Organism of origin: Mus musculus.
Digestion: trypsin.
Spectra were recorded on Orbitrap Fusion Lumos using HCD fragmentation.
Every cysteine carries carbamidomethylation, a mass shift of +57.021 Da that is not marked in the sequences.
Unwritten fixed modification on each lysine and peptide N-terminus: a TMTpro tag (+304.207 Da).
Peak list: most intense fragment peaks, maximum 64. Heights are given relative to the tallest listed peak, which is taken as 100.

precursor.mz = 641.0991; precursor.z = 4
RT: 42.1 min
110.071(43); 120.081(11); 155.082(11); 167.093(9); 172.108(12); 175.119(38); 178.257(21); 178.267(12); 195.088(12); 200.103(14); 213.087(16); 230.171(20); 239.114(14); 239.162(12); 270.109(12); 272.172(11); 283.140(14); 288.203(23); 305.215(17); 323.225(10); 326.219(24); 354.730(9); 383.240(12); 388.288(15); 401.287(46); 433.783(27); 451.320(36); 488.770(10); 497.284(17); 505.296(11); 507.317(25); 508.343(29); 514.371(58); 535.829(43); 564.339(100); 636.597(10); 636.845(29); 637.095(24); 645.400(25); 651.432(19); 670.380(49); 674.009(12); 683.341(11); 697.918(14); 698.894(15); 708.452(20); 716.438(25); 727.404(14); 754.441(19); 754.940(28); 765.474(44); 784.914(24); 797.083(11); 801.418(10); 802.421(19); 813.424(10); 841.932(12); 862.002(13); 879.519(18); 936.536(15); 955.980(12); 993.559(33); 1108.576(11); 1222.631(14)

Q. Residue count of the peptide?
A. Peptide length = 20 residues.

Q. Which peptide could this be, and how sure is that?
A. KEFGGPDGGDGGNGGHIILR (confidence 0.99)

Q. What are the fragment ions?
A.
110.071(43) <Imm-H>; 120.081(11) <Imm-F>; 155.082(11) <int(GP)>; 167.093(9) <int(GH-CO)>; 172.108(12) <n/a>; 175.119(38) <y1>; 178.257(21) <n/a>; 178.267(12) <n/a>; 195.088(12) <int(GH)>; 200.103(14) <n/a>; 213.087(16) <int(PD)>; 230.171(20) <n/a>; 239.114(14) <n/a>; 239.162(12) <n/a>; 270.109(12) <int(GPD)>; 272.172(11) <n/a>; 283.140(14) <n/a>; 288.203(23) <y2>; 305.215(17) <whole tag>; 323.225(10) <n/a>; 326.219(24) <y5++>; 354.730(9) <y6++>; 383.240(12) <y7++>; 388.288(15) <n/a>; 401.287(46) <y3>; 433.783(27) <b2++>; 451.320(36) <n/a>; 488.770(10) <y10-NH3++>; 497.284(17) <y10++>; 505.296(11) <n/a>; 507.317(25) <b3++>; 508.343(29) <n/a>; 514.371(58) <y4>; 535.829(43) <b4++>; 564.339(100) <b5++>; 636.597(10) <precursor-H2O++++>; 636.845(29) <precursor-NH3++++>; 637.095(24) <precursor-NH3++++ 13C>; 645.400(25) <n/a>; 651.432(19) <y5>; 670.380(49) <b7++>; 674.009(12) <n/a>; 683.341(11) <b16+++>; 697.918(14) <n/a>; 698.894(15) <b8++>; 708.452(20) <y6>; 716.438(25) <n/a>; 727.404(14) <b9++>; 754.441(19) <n/a>; 754.940(28) <n/a>; 765.474(44) <y7>; 784.914(24) <b10++>; 797.083(11) <n/a>; 801.418(10) <n/a>; 802.421(19) <n/a>; 813.424(10) <b11++>; 841.932(12) <b12++>; 862.002(13) <n/a>; 879.519(18) <y8>; 936.536(15) <y9>; 955.980(12) <b15++>; 993.559(33) <y10>; 1108.576(11) <n/a>; 1222.631(14) <y13>

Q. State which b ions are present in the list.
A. b2, b3, b4, b5, b7, b8, b9, b10, b11, b12, b15 and b16.

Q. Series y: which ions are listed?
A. y1, y2, y3, y4, y5, y6, y7, y8, y9, y10 and y13.